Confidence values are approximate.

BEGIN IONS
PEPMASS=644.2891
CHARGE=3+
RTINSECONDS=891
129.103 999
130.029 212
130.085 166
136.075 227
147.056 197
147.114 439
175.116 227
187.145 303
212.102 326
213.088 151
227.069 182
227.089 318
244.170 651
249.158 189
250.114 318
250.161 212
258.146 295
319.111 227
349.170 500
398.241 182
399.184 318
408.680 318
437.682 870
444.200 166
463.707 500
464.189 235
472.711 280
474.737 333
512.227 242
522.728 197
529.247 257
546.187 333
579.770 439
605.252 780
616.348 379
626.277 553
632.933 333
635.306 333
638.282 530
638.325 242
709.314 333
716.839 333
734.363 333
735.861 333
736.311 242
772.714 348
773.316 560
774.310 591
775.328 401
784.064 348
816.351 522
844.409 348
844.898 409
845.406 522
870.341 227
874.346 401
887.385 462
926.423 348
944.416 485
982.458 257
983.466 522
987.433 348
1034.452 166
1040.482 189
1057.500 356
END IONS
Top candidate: TPENYPNAGLTM(ox)NYC(pam)R (confidence 0.85); something else (confidence 0.15)
Modifications: oxidation on M12 and propionamide on C15
Elemental formula: C81H123N23O28S2
Calculated monoisotopic mass: 1929.8349 Da
Share of listed intensity explained: 32%
Bonds covered: 10 of 15
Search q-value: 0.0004
Protein: Plasminogen (PLG, P00747)
Organism: Homo sapiens
Precursor neutral mass: 1929.845 Da
Peak assignments:
mz,ion
437.682,y6++
605.252,b5+
773.316,y5+
626.277,y4+
638.282,precursor-H2O+++
816.351,b7+
349.170,y2+
944.416,b9+
887.385,b8+
874.346,y6+
1057.500,b10+
987.433,y7+
512.227,y3+
136.075,immonium Y
175.116,y1+
522.728,y8++
1040.482,b10-NH3+

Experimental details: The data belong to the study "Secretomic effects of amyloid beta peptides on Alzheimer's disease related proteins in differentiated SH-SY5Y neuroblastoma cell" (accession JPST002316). The biological source of the sample is Homo sapiens. Experimental condition: strain: SH-SY5Y; material: culture medium (secretome); differentiation: retinoic acid and BDNF; dose: 100 µg/mL; medium: DMEM with 10% FBS; method: nanoLC ZenoTOF 7600 DDA. Cleaved with trypsin. Fragmented by HCD.